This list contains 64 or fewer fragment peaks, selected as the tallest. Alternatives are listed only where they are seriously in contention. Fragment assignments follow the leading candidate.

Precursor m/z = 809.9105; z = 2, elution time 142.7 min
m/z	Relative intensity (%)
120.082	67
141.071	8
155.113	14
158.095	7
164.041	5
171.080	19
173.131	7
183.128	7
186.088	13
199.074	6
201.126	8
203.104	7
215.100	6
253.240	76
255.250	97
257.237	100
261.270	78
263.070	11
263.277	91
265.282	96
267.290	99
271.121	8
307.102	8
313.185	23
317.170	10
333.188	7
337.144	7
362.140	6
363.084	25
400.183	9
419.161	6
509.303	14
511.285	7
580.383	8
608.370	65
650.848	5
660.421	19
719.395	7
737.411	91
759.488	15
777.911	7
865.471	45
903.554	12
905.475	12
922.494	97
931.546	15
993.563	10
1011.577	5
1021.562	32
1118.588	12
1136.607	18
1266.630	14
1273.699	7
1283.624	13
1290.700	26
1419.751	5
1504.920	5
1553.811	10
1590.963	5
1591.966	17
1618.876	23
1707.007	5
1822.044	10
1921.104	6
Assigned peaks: 120.08 F immonium | 362.14 internal-VDM(ox) | 400.18 internal-QGVD | 419.16 internal-GVDM(ox) | 509.30 b2 | 608.37 b3 | 737.41 b4 | 777.91 p-64^2 | 865.47 b5 | 905.48 b6-17 | 922.49 b6 | 993.56 a7 | 1021.56 b7 | 1118.59 b8-18 | 1283.62 b9
Possible peptides: {"(tmtpro)-FGVEQGVDM(ox)VFA": "firm"}
PTMs: a TMTpro tag on the N-terminus and oxidation on M9; Mass error: +1.9 ppm; Intensity explained: 31%; Backbone bonds with an ion: 7 of 11; Specificity: one end was not made by the enzyme; Order not shown by the fragments: F1-G2, D8-M9, V10-A12

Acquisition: Sample species: Cricetulus griseus. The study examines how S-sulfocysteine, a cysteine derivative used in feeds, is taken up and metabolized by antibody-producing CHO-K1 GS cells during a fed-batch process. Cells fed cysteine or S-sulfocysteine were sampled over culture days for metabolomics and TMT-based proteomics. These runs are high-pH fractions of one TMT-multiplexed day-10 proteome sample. Sample details: run type: fraction series; strain: CHO-K1 GS; material: cells; extract: tryptic peptides, high pH reversed-phase fraction; fraction: fraction 3. Proteins were digested with trypsin. The measurements were made on timsTOF Pro.